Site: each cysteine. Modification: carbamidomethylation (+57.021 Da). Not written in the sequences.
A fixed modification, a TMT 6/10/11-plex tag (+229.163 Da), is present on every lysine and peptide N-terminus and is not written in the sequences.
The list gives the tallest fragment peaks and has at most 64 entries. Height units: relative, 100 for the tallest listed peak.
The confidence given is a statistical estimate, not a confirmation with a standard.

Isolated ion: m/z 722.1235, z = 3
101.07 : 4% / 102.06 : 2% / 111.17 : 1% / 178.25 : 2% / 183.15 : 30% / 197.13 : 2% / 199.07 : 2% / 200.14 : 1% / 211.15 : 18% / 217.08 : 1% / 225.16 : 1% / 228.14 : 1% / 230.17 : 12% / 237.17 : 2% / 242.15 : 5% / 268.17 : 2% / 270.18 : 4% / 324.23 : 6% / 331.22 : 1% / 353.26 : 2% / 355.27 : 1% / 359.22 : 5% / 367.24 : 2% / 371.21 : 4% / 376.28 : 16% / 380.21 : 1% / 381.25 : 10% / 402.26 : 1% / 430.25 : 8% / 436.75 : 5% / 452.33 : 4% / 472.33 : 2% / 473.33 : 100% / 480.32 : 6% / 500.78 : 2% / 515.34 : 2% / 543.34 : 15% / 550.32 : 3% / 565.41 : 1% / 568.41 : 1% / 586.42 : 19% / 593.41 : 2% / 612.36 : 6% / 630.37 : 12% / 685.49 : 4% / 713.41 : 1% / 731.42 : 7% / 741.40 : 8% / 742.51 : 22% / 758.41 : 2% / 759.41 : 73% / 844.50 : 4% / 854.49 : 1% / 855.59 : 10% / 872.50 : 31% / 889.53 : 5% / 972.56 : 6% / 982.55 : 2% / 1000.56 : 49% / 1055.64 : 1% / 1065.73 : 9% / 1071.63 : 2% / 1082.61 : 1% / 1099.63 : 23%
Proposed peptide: EALSEIQVPILGVLPK
How sure: firm, 99%
Modifications: only the fixed ones | Elemental formula: C95[13C]8H176N20[15N]2O27 | Matched intensity: 93% | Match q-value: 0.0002 | From protein: Cobyrinate a,c-diamide synthase (cbiA, Q24Q43) | Residues: 169-184 | Taxon: Desulfitobacterium hafniense | Precursor neutral mass: 2163.349 Da
Annotation:
mz,ion
473.33,y2
759.41,b5
1000.56,b7
872.50,b6
183.15,int(PI-CO)
1099.63,b8
742.51,y5
586.42,y3
211.15,int(PI)
376.28,y1
543.34,b3
630.37,b4
230.17,cleaved tag
855.59,y6
381.25,int(PILG)
1065.73,y8
430.25,b2
741.40,b5-H2O
731.42,a5
612.36,b4-H2O
972.56,a7
480.32,int(PILGV)
324.23,int(PIL)
242.15,int(IQ)
359.22,b1
685.49,y4
270.18,int(LGV)
101.07,Q immonium
844.50,a6
197.13,int(VP)
367.24,int(GVLP)
1071.63,a8
199.07,int(SE-H2O)
593.41,int(PILGVL)
515.34,a3
102.06,E immonium
237.17,y2²⁺
982.55,b7-H2O
331.22,a1
568.41,y3-H2O
200.14,int(QV-CO)
1082.61,b8-NH3
854.49,b6-H2O
402.26,a2
228.14,int(QV)
217.08,int(SE)

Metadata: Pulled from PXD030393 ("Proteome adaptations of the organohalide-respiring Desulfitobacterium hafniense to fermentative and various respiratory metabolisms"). The sample derives from Desulfitobacterium hafniense DCB-2. Sample details: strain: DCB-2; material: cells; extract: OFF-Gel peptide fraction; fraction: 02. The sample was digested using trypsin. Fragmentation by HCD; spectra measured on Orbitrap Fusion Lumos.